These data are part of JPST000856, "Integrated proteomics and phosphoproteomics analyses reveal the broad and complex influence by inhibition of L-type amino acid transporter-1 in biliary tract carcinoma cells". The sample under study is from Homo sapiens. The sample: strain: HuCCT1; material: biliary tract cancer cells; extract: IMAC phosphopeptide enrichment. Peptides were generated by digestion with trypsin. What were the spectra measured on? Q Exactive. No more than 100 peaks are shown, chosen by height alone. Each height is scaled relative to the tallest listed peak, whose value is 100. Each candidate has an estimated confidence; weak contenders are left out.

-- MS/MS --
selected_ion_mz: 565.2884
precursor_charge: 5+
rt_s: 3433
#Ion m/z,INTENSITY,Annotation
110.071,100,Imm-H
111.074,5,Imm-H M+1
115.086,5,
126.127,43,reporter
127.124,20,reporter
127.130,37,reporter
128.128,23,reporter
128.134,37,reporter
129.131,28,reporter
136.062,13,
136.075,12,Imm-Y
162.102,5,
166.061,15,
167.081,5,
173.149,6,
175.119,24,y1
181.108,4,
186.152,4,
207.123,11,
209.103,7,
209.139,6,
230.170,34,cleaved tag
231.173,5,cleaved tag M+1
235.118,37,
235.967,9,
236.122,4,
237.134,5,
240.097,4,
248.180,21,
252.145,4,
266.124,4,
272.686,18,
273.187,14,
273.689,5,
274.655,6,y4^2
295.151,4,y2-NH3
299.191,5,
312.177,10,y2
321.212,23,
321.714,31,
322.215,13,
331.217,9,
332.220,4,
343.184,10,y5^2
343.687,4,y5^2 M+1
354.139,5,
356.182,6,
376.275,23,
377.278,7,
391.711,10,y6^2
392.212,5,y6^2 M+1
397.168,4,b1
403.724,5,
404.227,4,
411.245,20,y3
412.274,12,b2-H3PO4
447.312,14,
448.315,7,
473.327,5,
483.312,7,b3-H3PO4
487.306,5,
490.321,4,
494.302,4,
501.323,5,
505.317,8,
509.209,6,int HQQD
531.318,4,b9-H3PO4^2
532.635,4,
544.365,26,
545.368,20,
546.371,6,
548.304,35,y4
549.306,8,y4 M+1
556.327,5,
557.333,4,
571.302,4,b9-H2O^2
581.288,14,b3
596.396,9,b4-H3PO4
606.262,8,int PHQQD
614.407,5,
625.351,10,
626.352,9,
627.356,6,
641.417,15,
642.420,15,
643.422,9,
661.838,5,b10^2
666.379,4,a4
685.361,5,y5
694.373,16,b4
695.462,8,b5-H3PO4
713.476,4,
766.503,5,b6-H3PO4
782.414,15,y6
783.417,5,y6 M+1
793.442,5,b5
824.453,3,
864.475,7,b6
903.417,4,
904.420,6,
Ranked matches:
* [+229.1629]-S[+79.9663]LALVAHTGYLPHQQDPHHVHR: high
PTMs: a TMT 6/10/11-plex tag on the N-terminus and phosphorylation on S1 | Error: -2.6 ppm | Explained intensity: 53% | Backbone bonds with an ion: 12 of 21 | Source protein: DmX-like protein 1 (DMXL1, Q9Y485) | Position in protein: 324-345 | Protein's organism: Homo sapiens | Observed mass: 2821.406 Da | Residues whose order the peaks leave open: L2-A3, H7-Y10, L11-D16